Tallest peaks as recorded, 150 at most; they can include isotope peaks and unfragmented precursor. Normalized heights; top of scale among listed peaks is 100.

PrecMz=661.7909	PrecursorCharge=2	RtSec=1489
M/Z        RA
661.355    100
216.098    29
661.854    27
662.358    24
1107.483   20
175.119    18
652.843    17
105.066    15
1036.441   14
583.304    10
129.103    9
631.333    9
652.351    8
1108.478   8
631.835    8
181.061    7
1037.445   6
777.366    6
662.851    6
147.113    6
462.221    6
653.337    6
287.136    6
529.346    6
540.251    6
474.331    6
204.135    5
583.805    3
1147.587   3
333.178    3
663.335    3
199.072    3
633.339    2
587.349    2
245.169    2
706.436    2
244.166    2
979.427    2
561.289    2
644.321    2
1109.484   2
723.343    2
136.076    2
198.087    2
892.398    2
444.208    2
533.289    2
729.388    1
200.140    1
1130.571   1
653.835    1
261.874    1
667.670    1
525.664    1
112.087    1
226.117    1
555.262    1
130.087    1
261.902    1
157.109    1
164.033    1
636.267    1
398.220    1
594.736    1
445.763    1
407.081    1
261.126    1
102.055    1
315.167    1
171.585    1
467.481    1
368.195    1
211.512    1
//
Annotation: b2+ = 216.098; y11+ = 1107.483; y10+ = 1036.441; y1-H2O+ = 129.103; y11+ iso1 = 1108.478; y10+ iso1 = 1037.445; y7+ = 777.366; y1+ = 147.113; y4+ = 462.221; b3+ = 287.136; y2+ = 204.135; y3+ = 333.178; b2-NH3+ = 199.072; y9+ = 979.427; y5+ = 561.289; y11+ iso2 = 1109.484; b2-H2O+ = 198.087; y8+ = 892.398; y4-H2O+ = 444.208; y1-NH3+ = 130.087; imm(E) = 102.055; y3-H2O+ = 315.167
Possible identities:
1) SQAGSDTDVEEGK [99%]
PTMs: none | Chemical formula: C51H83N15O26 | Monoisotopic mass: 1321.5634 Da | Error: +2.9 ppm | Cleavages seen: 10 of 12 | Taxon: Homo sapiens | Observed mass: 1321.567 Da | Order taken from the database: S1-Q2, T7-D8

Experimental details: The sample was sourced from Homo sapiens. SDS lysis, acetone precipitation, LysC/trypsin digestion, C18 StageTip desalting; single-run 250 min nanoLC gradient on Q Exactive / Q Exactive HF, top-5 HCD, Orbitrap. The sample: material: cell line; strain: IOSE7675. Spectra were acquired by HCD fragmentation.